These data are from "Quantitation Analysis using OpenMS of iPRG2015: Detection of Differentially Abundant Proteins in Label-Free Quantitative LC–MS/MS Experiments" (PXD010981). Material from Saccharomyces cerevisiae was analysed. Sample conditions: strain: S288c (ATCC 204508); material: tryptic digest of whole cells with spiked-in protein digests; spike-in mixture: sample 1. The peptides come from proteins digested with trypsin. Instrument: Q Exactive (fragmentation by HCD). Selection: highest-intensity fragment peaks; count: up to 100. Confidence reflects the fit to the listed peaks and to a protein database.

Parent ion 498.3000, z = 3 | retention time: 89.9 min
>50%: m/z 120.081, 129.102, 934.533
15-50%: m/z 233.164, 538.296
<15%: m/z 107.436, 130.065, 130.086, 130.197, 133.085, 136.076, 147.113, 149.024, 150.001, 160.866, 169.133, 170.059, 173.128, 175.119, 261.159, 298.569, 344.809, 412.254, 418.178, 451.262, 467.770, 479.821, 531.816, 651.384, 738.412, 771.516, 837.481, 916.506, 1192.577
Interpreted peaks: y1 +R = 175.12, y3 +YL = 451.26, y4 +S = 538.30, y5 +L = 651.38, y6 +S = 738.41, y7 +V = 837.48, y8 +P = 934.53, y8^2 = 467.77, y9^2 +K = 531.82, b2 +FL = 261.16, a2 = 233.16, KPVS internal = 412.25, imm. F = 120.08, imm. Y = 136.08
Candidate peptides:
- FLGLKPVSLSYLR | 0.99
Modifications: none | Calculated mass: 1491.8813 Da | Precursor mass error: -2.1 ppm | Backbone bonds with an ion: 9 of 12 | Protein: Pre-mRNA-splicing factor RSE1 (RSE1, Q04693) | Position in protein: 769-781 | Observed mass: 1491.878 Da | Residues the ladder does not order: F1-L2, G3-L4, Y11-L12